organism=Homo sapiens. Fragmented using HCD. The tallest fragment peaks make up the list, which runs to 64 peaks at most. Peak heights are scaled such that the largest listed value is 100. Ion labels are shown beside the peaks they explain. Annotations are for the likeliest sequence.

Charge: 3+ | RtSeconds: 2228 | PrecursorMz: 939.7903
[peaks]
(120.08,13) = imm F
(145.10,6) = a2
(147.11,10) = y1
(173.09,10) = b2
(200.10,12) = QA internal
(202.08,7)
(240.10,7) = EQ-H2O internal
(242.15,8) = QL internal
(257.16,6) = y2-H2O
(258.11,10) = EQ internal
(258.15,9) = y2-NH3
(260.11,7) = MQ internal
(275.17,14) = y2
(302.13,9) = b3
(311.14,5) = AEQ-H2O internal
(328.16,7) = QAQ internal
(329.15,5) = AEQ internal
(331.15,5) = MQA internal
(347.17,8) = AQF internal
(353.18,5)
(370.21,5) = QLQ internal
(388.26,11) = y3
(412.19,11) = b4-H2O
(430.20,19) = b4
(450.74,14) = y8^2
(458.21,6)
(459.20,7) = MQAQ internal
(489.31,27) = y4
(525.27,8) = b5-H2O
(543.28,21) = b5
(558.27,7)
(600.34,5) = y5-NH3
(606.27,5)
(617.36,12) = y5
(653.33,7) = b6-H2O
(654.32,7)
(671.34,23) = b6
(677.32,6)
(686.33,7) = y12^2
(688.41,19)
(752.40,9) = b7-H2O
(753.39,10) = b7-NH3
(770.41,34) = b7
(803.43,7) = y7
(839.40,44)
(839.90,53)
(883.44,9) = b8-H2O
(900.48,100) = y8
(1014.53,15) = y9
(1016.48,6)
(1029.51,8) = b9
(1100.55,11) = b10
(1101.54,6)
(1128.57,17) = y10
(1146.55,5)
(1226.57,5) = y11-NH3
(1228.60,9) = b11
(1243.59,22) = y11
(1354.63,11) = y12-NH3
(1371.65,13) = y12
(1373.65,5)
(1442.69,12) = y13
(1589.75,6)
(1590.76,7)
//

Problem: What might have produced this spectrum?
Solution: TAEQLQVMQAQFAQDNNPDAQTLQK, 0.99

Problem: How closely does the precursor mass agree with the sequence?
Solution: Using the theoretical m/z of 939.7873, one obtains an error of +3.2 ppm.

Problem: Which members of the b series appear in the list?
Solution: b2, b3, b4, b5, b6, b7, b9, b10 and b11.